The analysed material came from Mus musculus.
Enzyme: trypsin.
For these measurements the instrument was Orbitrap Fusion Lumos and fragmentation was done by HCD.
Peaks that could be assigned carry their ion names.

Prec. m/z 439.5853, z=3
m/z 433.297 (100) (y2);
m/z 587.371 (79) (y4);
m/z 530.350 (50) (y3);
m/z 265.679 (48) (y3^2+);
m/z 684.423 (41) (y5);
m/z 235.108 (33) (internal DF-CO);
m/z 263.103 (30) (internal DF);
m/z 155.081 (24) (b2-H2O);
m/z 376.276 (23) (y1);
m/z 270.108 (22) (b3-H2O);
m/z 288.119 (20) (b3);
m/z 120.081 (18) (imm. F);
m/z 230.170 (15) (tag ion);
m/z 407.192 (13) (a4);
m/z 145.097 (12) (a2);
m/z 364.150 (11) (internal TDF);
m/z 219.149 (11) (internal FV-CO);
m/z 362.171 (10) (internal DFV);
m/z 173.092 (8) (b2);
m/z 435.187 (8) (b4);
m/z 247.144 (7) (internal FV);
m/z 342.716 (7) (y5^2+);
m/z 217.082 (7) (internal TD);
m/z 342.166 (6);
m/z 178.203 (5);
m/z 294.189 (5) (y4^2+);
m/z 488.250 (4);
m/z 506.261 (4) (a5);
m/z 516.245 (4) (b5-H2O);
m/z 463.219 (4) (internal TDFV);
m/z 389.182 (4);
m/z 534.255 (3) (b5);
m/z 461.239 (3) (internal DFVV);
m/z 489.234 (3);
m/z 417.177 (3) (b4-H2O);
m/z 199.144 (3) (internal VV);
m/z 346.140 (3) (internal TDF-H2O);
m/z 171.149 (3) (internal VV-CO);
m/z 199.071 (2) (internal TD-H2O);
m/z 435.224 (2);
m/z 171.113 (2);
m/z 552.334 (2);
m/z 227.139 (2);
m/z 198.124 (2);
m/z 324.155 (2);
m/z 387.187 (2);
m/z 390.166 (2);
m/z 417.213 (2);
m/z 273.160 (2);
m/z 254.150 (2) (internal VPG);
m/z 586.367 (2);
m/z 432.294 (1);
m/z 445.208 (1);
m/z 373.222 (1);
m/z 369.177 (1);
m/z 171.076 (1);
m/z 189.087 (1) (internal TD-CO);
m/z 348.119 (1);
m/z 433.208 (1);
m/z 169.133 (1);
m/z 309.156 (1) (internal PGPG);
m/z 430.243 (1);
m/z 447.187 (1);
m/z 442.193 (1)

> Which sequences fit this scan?
ATDFVVPGPGK(tmt)
Estimated probability: 99%

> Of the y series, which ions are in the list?
y1, y2, y3, y4 and y5.

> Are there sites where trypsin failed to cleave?
Zero missed sites.

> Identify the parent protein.
Isocitrate dehydrogenase [NADP] cytoplasmic (Idh1, O88844), residues 141 to 151.